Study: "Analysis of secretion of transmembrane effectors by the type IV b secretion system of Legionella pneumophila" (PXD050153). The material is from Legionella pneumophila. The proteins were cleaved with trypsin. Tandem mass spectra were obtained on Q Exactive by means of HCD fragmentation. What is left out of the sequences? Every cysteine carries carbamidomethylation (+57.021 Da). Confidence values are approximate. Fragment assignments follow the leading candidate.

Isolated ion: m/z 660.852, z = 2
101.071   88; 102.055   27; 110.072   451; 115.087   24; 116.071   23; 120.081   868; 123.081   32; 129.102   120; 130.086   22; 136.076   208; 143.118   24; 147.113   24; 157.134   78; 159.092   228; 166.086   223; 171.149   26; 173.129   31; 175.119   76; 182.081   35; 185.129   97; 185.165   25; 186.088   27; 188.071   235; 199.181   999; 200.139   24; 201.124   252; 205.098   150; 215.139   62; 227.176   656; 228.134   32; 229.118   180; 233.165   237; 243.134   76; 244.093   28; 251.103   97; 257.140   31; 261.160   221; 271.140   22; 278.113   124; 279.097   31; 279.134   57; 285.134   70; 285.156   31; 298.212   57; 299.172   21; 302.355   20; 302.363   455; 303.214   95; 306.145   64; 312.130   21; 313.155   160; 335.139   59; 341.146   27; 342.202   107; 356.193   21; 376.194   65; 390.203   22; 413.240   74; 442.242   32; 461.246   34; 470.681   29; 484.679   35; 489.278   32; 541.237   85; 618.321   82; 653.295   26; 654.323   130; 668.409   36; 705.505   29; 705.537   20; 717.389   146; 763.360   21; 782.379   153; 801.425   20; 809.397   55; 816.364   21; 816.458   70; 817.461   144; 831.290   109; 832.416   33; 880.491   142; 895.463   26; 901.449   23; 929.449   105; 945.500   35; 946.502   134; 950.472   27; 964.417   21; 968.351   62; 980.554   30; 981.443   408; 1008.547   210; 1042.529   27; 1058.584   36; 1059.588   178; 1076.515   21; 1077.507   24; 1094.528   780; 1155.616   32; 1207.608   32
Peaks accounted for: 166.086 is y1, 313.155 is y2, 653.295 is y5, 809.397 is y6, 981.443 is y8, 1094.528 is y9, 1207.608 is y10, 227.176 is b2, 668.409 is b6, 880.491 is b8, 1008.547 is b9, 1155.616 is b10, 964.417 is y8-NH3, 1076.515 is y9-H2O, 1077.507 is y9-NH3, 199.181 is a2, 980.554 is a9, 244.093 is internal DQ, 341.146 is internal PDQ, 442.242 is internal LGDR, 101.071 is immonium Q, 120.081 is immonium F
Candidate sequences:
1) LLLGDRPDQFF (confidence 0.99)
Chemical formula: C62H93N15O17; Monoisotopic mass: 1319.6874 Da; Intensity explained: 43%; Bond coverage: 8 of 10; Cleavage: one end was not made by the enzyme; Stretches of unproven order: G4-D5, P7-D8